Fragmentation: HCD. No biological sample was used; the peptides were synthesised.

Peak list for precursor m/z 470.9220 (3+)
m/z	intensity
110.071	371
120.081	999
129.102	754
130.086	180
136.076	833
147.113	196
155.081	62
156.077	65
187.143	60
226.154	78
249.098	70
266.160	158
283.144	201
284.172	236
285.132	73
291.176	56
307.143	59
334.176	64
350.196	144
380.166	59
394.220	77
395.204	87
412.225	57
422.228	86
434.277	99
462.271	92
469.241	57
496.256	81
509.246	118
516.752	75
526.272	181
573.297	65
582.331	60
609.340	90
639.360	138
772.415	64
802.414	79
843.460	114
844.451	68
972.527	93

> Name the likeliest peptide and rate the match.
FYKGLYLNQHK, probability 99%

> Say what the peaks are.
110.071 [imm(H)], 120.081 [imm(F)], 129.102 [y1-H2O+], 130.086 [y1-NH3+], 136.076 [imm(Y)], 147.113 [y1+], 266.160 [y2-H2O+], 283.144 [a2+], 284.172 [y2+], 334.176 [int(GLY)], 380.166 [int(NQH)], 394.220 [y3-H2O+], 395.204 [y3-NH3+], 462.271 [int(YKGL)], 496.256 [b4+], 509.246 [y4-NH3+], 526.272 [y4+], 609.340 [b5+], 639.360 [y5+], 802.414 [y6+], 972.527 [y8+]

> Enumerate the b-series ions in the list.
b4 and b5.

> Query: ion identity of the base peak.
Peak m/z 120.081 -> imm(F): the immonium ion of phenylalanine.

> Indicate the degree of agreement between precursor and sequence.
The computed m/z is 470.9225; the error is therefore -1.0 ppm.